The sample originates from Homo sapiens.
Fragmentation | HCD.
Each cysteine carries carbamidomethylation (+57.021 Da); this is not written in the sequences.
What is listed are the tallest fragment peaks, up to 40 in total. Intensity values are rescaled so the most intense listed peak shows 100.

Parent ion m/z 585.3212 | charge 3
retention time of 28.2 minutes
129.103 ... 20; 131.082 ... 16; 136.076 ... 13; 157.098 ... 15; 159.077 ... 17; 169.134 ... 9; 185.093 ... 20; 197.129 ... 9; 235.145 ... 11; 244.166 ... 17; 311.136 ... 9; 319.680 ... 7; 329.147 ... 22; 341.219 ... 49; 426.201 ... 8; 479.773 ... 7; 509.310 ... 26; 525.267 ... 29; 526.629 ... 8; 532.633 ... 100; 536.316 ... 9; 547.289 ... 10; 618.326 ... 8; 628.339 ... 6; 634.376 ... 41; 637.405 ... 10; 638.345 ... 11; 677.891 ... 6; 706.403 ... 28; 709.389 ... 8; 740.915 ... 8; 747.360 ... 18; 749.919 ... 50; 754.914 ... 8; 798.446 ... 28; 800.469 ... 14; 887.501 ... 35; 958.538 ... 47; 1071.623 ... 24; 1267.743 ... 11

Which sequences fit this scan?
ASPSGSPVLASYKPAPPK [99%]

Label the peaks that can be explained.
m/z 244.166: y2
m/z 341.219: y3
m/z 509.310: y5
m/z 637.405: y6
m/z 800.469: y7
m/z 887.501: y8
m/z 958.538: y9
m/z 479.773: y9²⁺
m/z 1071.623: y10
m/z 536.316: y10²⁺
m/z 1267.743: y12
m/z 634.376: y12²⁺
m/z 677.891: y13²⁺
m/z 706.403: y14²⁺
m/z 749.919: y15²⁺
m/z 798.446: y16²⁺
m/z 532.633: y16³⁺
m/z 159.077: b2
m/z 129.103: y1-H2O
m/z 740.915: y15-H2O²⁺
m/z 131.082: a2
m/z 157.098: int SP-CO
m/z 169.134: int PV-CO
m/z 185.093: int SP
m/z 197.129: int PV
m/z 329.147: int SPSG
m/z 426.201: int PSGSP
m/z 525.267: int PSGSPV
m/z 136.076: imm Y